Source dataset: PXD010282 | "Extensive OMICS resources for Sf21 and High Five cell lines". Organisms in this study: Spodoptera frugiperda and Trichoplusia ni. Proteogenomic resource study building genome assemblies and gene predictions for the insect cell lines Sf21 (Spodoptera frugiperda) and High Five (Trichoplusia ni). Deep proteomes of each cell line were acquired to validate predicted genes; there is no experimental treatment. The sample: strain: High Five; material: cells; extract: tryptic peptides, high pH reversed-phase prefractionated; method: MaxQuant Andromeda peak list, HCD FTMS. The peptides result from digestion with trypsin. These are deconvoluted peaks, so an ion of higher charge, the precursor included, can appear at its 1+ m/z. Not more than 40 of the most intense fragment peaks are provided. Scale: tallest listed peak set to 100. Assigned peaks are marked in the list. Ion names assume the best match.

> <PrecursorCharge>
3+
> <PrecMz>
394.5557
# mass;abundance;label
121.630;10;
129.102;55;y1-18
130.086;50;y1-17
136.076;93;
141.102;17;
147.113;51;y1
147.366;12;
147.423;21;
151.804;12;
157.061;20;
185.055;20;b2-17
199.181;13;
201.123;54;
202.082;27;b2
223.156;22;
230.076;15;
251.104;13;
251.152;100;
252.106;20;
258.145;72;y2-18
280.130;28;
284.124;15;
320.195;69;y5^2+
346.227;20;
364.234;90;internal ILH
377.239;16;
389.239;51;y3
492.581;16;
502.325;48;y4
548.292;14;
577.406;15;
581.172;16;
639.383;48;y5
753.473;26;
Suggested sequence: SNDILHLIEK
Estimated probability: 0.65
Other candidates: SNDIIHLIEK (0.35)
I/L variants: identical fragment masses.
Observed mass: 1180.645 Da